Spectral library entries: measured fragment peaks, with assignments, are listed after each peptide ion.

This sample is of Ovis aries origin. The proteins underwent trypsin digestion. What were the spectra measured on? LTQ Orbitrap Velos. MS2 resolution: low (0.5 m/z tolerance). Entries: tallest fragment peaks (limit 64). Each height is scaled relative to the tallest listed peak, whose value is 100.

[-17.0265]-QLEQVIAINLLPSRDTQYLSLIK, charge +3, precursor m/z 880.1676
258.11,14%
341.33,4%
354.37,6% b3
460.39,8% y4
462.35,4%
464.90,5%
481.35,4%
482.25,48% b4
525.66,5%
553.51,14% b10^2
554.37,6%
563.54,7%
564.45,4%
580.07,8%
581.33,100% b5
582.39,12% b5 M+1
583.28,4%
685.61,4%
694.47,64% b6
695.62,7% b6 M+1
711.10,66% y12^2
712.03,4%
736.53,4% y6
748.58,5%
763.13,7%
765.49,70% b7
766.61,12% b7 M+1
767.65,18% y13^2
795.37,5%
824.24,6% y14^2
836.59,4%
909.63,5%
929.42,4%
930.98,6%
937.89,16% y16^2
973.31,45% y17^2
974.34,6%
978.67,4%
992.02,4%
1021.40,5%
1030.01,73% y18^2
1030.71,8%
1031.67,4%
1033.69,5% b18^2
1036.42,6%
1079.30,7% y19^2
1079.90,4%
1082.71,4%
1094.90,6%
1105.76,53% b10
1106.72,27% b10 M+1
1183.10,5%
1217.24,5%
1218.14,14%
1218.95,49% b11
1219.91,38% b11 M+1
1220.86,12%
1247.01,11% b22^2
1247.90,6%
1273.78,5%
1275.79,6%
1420.99,4% y12
1422.18,4%
1869.60,5%
Confidence: 0.99

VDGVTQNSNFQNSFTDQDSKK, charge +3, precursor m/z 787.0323
272.05,19% b3
325.18,26%
343.25,15% a4
371.36,13% b4
454.25,11% b5-H2O
476.37,21%
477.40,13%
565.51,12%
587.56,10%
605.36,38% y5
606.59,11%
669.23,19%
678.68,10%
686.54,14%
720.67,13%
723.34,14% y12^2
726.57,21%
734.65,10%
739.45,10%
742.48,38%
743.67,22%
750.51,10%
751.43,11%
752.55,11%
756.70,12%
797.55,11%
821.50,14% y7
823.57,17% y14^2
856.50,27%
860.64,12%
861.58,13%
872.27,11%
878.25,13% b16^2
880.77,21% y15^2
881.58,13%
889.66,11%
922.61,10%
925.08,19%
926.51,23%
927.66,17%
935.85,15%
942.20,30% b17^2
943.53,100%
944.59,45%
968.46,15% y8
986.76,18%
995.32,99% y17^2
996.08,22%
1016.66,10%
1017.67,14%
1023.37,21%
1024.29,31%
1027.64,12%
1033.06,13%
1056.64,43%
1057.66,17%
1071.92,10%
1073.76,19%
1080.45,34%
1097.47,16%
1118.81,11%
1130.55,14% y20^2
1169.66,19% y10
1303.87,10%
Confidence: 0.99

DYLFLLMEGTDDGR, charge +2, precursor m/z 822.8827
315.20,17%
462.30,24% y4
563.37,28% y5
580.29,15%
602.46,29%
606.03,15%
607.34,23%
611.40,15%
620.35,100% y6
624.39,33%
634.41,18% b5-H2O
650.42,22%
652.51,47% b5
664.37,15%
678.47,17%
680.60,16%
682.05,16%
692.04,15%
698.49,15%
706.34,21%
708.47,27%
721.53,16%
731.33,19%
734.47,16%
737.69,20%
738.74,15%
749.37,73% y7
751.56,33%
758.69,15%
760.16,15%
763.23,19%
764.86,22%
765.50,58% b6
770.53,16%
780.51,15%
781.58,19%
787.46,17%
791.23,15%
792.32,18%
794.54,16%
844.50,23%
850.65,20%
862.52,36%
877.97,18%
880.54,86% y8
896.55,48% b7
912.58,19%
954.62,17%
964.68,22%
972.75,18%
975.60,34%
993.60,79% y9
1018.88,15%
1022.28,24%
1025.53,63% b8
1033.97,19%
1082.54,26% b9
1088.65,17% y10-H2O
1106.63,28% y10
1109.52,15%
1148.87,15%
1179.50,16%
1183.72,15% b10
1253.74,25% y11
Confidence: 0.99